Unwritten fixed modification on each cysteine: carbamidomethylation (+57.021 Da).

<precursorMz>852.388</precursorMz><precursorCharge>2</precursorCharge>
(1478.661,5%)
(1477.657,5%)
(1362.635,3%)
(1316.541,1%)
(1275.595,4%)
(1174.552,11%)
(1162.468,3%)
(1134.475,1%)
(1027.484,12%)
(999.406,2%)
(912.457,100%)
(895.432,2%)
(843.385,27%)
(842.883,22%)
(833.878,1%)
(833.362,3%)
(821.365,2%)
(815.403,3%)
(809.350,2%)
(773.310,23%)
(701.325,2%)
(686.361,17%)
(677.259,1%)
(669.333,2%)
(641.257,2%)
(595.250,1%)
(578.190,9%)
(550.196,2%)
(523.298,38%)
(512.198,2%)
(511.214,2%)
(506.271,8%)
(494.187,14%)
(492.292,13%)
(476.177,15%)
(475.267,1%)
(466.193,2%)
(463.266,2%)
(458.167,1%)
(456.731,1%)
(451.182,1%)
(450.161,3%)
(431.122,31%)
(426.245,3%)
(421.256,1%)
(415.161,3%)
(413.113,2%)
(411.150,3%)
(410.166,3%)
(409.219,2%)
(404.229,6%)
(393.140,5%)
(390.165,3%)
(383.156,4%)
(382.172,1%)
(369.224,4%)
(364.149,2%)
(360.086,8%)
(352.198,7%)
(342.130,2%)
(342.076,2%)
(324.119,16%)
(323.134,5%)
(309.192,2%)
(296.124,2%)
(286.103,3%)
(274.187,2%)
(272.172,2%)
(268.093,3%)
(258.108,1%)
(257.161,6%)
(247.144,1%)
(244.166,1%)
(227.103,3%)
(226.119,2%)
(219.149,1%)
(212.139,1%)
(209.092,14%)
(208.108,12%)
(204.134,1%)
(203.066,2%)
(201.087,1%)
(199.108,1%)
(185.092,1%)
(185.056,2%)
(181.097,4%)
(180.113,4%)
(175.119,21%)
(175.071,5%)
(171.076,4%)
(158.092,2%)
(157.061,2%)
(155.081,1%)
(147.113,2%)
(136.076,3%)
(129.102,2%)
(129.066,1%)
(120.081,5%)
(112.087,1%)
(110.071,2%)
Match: QPDSTFDPEYPGPPR with an M+1 precursor (0.90)
Modified residues: none; Formula: C76H107N19O26; Share of listed intensity explained: 69%; Species: Homo sapiens; Observed mass: 1702.761 Da (M+1 peak); Order not fixed by the main ion series: Q1-P2
Peak labels:
175.119 → y1+
272.172 → y2+
369.224 → y3+
426.245 → y4+
523.298 → y5+
686.361 → y6+
815.403 → y7+
912.457 → y8+
456.731 → y8++
1027.484 → y9+
1174.552 → y10+
1275.595 → y11+
1362.635 → y12+
1477.657 → y13+
226.119 → b2+
158.092 → y1-NH3+
352.198 → y3-NH3+
409.219 → y4-NH3+
506.271 → y5-NH3+
669.333 → y6-NH3+
895.432 → y8-NH3+
208.108 → b2-H2O+
209.092 → b2-NH3+
323.134 → b3-H2O+
324.119 → b3-NH3+
410.166 → b4-H2O+
411.150 → b4-NH3+
511.214 → b5-H2O+
512.198 → b5-NH3+
773.310 → b7-H2O+
999.406 → b9-H2O+
1162.468 → b10-H2O+
1316.541 → b12-H2O+
842.883 → precursor-H2O++
155.081 → internal-PG
175.071 → internal-DS-CO
185.056 → internal-DS-H2O
199.108 → internal-PE-CO
203.066 → internal-DS
227.103 → internal-PE
342.130 → internal-DPE
364.149 → internal-TFD
390.165 → internal-PEY
451.182 → internal-DSTF
112.087 → immonium R-NH3
120.081 → immonium F
136.076 → immonium Y
843.385 → precursor-H2O++ isotope
1478.661 → y13+ isotope

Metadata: The sample originates from Homo sapiens. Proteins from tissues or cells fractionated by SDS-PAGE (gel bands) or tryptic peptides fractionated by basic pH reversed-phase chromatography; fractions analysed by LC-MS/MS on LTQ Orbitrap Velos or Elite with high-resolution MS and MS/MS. The sample: clinical group: histologically normal; time: adult; material: frontal cortex; extract: basic reversed-phase peptide fractionation; method: basic reversed-phase fractionation, LTQ Orbitrap Elite; fraction: 18. The digestion used trypsin. Fragmentation used: HCD.